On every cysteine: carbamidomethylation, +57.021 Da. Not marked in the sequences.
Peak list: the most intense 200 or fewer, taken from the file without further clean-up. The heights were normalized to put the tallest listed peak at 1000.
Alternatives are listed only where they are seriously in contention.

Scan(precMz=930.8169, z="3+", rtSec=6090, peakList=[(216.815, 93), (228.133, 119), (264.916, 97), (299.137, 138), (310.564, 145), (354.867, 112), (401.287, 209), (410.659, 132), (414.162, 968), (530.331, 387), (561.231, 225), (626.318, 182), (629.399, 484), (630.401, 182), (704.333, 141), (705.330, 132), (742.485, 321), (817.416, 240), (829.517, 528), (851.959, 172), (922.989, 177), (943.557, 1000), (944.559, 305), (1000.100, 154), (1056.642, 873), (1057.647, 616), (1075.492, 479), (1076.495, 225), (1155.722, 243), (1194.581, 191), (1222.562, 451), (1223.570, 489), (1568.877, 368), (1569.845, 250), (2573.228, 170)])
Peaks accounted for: 401.287 is y3; 530.331 is y4; 629.399 is y5; 742.485 is y6; 829.517 is y7; 943.557 is y8; 1056.642 is y9; 1155.722 is y10; 1568.877 is y14; 922.989 is y16^2; 817.416 is b8; 1075.492 is b10; 1222.562 is b11; 228.133 is LN internal; 299.137 is PSN internal; 414.162 is PSND internal; 626.318 is PSNDVL internal; 630.401 is y5+i; 944.559 is y8+i; 1057.647 is y9+i; 1076.495 is b10+i; 1223.570 is b11+i
ID: LPDGSTFVEEFPSNDVLNSLVEIIR
Est. probability: 0.99
Modified residues: none | Theoretical neutral mass: 2789.4123 Da | Precursor error: +5.9 ppm | Share of listed intensity explained: 82% | Cleavages seen: 12 of 24 | Precursor neutral mass: 2789.429 Da | Residues whose order the peaks leave open: L1-V8, P12-D15, I23-R25

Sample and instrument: Proteins were subjected to digestion with trypsin. The fragmentation method was HCD.